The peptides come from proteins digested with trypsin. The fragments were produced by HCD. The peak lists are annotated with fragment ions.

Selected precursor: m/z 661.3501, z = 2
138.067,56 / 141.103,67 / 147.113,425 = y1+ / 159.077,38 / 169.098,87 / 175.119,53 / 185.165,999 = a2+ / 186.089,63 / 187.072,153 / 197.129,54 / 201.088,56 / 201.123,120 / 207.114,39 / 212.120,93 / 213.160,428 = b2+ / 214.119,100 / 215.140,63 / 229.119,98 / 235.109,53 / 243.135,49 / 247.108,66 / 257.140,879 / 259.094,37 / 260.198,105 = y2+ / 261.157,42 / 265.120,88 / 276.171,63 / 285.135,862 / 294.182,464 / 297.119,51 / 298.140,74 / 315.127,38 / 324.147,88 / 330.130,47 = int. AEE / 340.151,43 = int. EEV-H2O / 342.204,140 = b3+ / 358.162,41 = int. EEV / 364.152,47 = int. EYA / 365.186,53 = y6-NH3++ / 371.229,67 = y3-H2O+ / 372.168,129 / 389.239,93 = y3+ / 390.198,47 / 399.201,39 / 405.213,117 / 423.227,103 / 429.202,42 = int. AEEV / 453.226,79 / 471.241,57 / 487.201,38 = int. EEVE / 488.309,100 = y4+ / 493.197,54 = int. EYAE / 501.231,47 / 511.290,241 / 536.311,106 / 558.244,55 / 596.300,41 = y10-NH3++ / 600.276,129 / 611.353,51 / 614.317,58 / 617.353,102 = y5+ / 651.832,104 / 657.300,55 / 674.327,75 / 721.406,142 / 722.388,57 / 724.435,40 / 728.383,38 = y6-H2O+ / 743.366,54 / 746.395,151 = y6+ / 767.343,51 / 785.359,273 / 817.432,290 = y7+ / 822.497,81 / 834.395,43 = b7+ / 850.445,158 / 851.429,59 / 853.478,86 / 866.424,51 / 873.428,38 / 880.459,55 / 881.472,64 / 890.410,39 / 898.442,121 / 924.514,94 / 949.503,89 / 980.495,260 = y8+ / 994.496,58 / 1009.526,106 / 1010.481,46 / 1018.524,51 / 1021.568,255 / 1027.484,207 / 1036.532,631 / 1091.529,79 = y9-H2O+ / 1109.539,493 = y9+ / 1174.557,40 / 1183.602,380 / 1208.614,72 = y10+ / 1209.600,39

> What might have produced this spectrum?
1. LVEYAEEVELK, probability 99%
Probably mixed in: HFSVEGQLEFK, charge 2, m/z 660.83; its peaks: b2+ 285.135, y2+ 294.182, b3+ 372.168, y3+ 423.227, y4+ 536.311, b5+ 600.276, b6+ 657.300, b7+ 785.359, b8+ 898.442, y8+ 949.503, b9+ 1027.484, y9+ 1036.532, b10+ 1174.557, y10+ 1183.602